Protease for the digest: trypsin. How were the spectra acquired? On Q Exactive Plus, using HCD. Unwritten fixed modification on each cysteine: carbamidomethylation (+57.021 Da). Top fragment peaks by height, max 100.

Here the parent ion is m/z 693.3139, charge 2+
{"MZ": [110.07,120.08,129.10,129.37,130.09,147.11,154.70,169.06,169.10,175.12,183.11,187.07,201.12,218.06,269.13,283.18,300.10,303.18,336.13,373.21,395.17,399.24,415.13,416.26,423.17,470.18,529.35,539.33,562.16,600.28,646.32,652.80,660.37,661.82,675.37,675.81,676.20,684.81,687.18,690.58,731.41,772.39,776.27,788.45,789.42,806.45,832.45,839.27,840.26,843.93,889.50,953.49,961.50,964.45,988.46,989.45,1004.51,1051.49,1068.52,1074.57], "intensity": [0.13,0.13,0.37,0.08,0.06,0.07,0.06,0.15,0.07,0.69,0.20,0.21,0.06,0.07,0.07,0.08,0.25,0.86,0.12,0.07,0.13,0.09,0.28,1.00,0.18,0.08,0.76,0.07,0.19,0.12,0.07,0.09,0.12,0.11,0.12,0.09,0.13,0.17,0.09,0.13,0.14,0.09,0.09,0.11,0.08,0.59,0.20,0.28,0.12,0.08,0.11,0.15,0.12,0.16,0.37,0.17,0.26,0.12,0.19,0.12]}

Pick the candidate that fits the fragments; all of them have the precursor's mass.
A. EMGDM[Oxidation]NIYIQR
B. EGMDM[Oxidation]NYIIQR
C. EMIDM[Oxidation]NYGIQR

B. Totals of matched b and y ions: 6 for A, 9 for B and 3 for C.

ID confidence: 0.99
Peak annotations:
175.12  y1
303.18  y2
416.26  y3
529.35  y4
806.45  y6
953.49  y7
1068.52  y8
600.28  y9 2+
187.07  b2
399.24  y3-NH3
1051.49  y8-NH3
169.06  b2-H2O
300.10  b3-H2O
415.13  b4-H2O
562.16  b5-H2O
676.20  b6-H2O
839.27  b7-H2O
840.26  b7-NH3